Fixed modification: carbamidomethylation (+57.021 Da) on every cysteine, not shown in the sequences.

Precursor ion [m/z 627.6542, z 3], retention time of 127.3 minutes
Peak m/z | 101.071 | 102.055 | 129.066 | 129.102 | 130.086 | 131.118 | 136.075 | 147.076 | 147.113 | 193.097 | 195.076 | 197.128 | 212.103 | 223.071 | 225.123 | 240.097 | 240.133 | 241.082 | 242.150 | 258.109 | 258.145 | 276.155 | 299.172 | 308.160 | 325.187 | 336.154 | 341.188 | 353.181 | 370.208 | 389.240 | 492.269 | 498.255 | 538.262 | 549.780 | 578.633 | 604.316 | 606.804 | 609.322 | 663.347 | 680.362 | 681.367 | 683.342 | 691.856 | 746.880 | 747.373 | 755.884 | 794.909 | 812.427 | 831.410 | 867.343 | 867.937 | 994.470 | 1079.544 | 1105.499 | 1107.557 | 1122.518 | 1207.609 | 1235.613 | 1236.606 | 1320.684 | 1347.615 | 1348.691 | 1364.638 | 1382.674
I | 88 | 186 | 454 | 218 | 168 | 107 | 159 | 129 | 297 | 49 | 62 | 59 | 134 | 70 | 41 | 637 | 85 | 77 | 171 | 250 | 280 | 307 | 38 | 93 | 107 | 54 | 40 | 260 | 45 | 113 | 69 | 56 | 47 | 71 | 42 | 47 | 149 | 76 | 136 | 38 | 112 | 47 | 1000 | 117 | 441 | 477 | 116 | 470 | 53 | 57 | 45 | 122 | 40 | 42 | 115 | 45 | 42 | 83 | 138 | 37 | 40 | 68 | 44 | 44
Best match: EQLQGLNDRFAGYIEK 0.99
Chemical formula: C83H129N23O27
Bonds covered: 12 of 15
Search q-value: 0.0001
Protein's organism: Homo sapiens
Precursor neutral mass: 1879.941 Da
Residues whose order the peaks leave open: E1-Q2, R9-F10, G12-Y13
Ion assignments: 101.071 [imm(Q)], 102.055 [a1], 129.066 [int. AG], 129.102 [y1-H2O], 130.086 [y1-NH3], 136.075 [imm(Y)], 147.113 [y1], 240.097 [b2-H2O], 241.082 [b2-NH3], 242.150 [int. QL], 258.109 [b2], 258.145 [y2-H2O], 276.155 [y2], 299.172 [int. LQG], 353.181 [b3-H2O], 370.208 [int. QLQ], 389.240 [y3], 492.269 [y8(2+)], 538.262 [b5-H2O], 549.780 [y9(2+)], 606.804 [y10(2+)], 609.322 [y5], 663.347 [y11(2+)], 680.362 [y6], 683.342 [y12-NH3(2+)], 691.856 [y12(2+)], 746.880 [y13-H2O(2+)], 747.373 [y13-NH3(2+)], 755.884 [y13(2+)], 812.427 [y14(2+)]

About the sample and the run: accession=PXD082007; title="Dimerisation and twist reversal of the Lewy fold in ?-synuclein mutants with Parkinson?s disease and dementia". The sample material stems from Homo sapiens. The sample: material: brain; extract: sarkosyl-insoluble fraction; method: label-free LC-MS/MS, Q Exactive Plus. Proteolysis: trypsin. The fragmentation method was HCD.